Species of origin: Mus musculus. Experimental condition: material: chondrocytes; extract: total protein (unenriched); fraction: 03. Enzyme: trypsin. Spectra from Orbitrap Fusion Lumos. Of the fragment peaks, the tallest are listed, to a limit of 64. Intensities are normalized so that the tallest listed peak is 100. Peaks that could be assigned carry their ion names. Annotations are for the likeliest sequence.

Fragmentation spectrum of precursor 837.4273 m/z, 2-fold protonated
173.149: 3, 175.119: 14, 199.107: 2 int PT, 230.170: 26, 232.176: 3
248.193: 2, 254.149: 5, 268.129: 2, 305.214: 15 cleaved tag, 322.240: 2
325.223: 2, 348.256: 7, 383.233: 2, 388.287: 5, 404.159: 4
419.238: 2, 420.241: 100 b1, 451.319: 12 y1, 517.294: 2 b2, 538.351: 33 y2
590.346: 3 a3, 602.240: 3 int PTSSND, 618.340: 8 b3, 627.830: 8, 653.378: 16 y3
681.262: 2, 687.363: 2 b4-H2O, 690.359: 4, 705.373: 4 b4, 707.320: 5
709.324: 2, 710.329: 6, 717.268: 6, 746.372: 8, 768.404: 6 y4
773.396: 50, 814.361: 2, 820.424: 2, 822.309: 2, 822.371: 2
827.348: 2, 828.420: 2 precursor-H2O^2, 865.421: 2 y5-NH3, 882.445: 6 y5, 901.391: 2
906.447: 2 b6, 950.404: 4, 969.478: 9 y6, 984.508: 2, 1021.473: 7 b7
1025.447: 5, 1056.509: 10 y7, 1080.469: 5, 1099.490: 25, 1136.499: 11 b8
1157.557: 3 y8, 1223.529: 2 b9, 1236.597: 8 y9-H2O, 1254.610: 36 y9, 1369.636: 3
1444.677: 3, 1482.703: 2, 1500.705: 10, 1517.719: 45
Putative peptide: (+304.21)-DPTSSNDDSK(+304.21)
Certainty: 99%
Chemical formula: C56[13C]14H114N14[15N]4O28
Theoretical neutral mass: 1672.8401 Da
Explained intensity: 52%
From protein: CCR4-NOT transcription complex subunit 2 (Cnot2, Q8C5L3)
Order not shown by the fragments: none